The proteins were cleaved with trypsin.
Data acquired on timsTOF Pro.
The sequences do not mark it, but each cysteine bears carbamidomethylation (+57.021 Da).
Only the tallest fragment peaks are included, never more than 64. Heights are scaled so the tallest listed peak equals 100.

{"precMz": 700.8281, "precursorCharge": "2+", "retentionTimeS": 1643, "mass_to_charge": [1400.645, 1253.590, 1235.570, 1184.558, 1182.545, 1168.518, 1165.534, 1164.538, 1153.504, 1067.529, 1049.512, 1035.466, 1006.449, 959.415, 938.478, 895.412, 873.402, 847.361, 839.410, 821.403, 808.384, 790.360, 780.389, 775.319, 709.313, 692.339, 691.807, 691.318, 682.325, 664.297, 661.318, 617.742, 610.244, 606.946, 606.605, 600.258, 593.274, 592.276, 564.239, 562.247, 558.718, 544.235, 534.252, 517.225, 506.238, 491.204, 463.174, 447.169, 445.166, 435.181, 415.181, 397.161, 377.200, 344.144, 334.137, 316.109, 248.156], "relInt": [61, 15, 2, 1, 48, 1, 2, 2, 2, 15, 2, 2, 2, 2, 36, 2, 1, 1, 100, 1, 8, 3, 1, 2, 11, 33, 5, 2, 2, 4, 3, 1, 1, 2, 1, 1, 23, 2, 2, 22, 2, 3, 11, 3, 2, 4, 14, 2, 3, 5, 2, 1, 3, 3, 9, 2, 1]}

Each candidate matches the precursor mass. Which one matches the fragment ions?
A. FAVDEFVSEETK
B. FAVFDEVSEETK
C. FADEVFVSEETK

C: FADEVFVSEETK.

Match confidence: 99%
Fragment matches: y2+ +TK 248.156; y3+ +E 377.200; y4+ +E 506.238; y5+ +S 593.274; y6+ +V 692.339; y7+ +F 839.410; y8+ +V 938.478; y9+ +E 1067.529; y10+ +D 1182.545; y11+ +A 1253.590; b3+ +FAD 334.137; b4+ +E 463.174; b5+ +V 562.247; b6+ +F 709.313; b7+ +V 808.384; b8+ +S 895.412; b10+ +EE 1153.504; y7-H2O+ 821.403; y9-H2O+ 1049.512; y10-H2O+ 1164.538; y11-H2O+ 1235.570; b4-H2O+ 445.166; b5-H2O+ 544.235; b9-H2O+ 1006.449; a4+ 435.181; a5+ 534.252; a7+ 780.389; precursor+ 1400.645; int ADE 316.109; int DEV 344.144; int ADEV 415.181; int SEET 447.169; y10-H2O+ iso1 1165.534